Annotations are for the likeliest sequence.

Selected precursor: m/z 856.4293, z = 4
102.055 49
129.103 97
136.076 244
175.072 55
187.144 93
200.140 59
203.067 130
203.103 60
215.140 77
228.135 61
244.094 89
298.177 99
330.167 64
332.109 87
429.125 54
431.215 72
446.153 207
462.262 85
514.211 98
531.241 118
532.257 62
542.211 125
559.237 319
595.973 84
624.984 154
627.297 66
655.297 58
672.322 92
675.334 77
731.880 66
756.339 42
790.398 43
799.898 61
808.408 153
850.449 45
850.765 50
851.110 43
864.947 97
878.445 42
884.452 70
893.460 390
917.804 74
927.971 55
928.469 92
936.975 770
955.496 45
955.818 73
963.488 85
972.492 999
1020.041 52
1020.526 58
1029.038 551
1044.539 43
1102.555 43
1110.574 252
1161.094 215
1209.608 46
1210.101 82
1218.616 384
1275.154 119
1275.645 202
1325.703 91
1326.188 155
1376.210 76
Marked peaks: 102.06 immonium E | 136.08 immonium Y | 175.07 a2 | 187.14 internal-LT-CO | 200.14 internal-NL-CO | 203.07 b2 | 203.10 internal-TT | 215.14 internal-LT | 228.14 internal-NL | 244.09 internal-EN | 330.17 internal-TLD | 332.11 b3 | 429.13 b4-NH3 | 431.22 internal-TTLD | 446.15 b4 | 531.24 a5 | 542.21 b5-NH3 | 559.24 b5 | 595.97 y15 3+ | 624.98 y16 3+ | 655.30 b6-NH3 | 672.32 b6 | 756.34 b7-NH3 | 799.90 y13-NH3 2+ | 808.41 y13 2+ | 864.95 y14 2+ | 884.45 y15-H2O 2+ | 893.46 y15 2+ | 917.80 y24 3+ | 927.97 y16-H2O 2+ | 928.47 y16-NH3 2+ | 936.98 y16 2+ | 955.50 y25 3+ | 963.49 y17-H2O 2+ | 972.49 y17 2+ | 1020.04 y18-H2O 2+ | 1020.53 b19-H2O 2+ | 1029.04 y18 2+ | 1110.57 y19 2+ | 1161.09 y20 2+ | 1209.61 y21-H2O 2+ | 1210.10 y21-NH3 2+ | 1218.62 y21 2+ | 1275.15 y22 2+ | 1376.21 y24 2+
Putative peptide: SDENLLTTLDTYLASGIHIGTQQKTEDM(ox)RR
Reliability: favoured, 75%
Other candidates: SDENLLTTLDTYLASGIH(ox)IGTQQKTEDMRR [outside chance, 25%]
Neutral mass: 3421.688 Da

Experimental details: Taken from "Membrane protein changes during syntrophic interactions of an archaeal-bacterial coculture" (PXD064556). Species listed for the study: Nitratidesulfovibrio vulgaris str. Hildenborough and Methanococcus maripaludis S2. Sample details: treatment: monoculture; material: whole cells; medium: CCMA medium, anaerobic, 37 °C; time: stationary phase. Digestion: trypsin. Peptides were fragmented with HCD and the spectra were recorded on Orbitrap Exploris 480.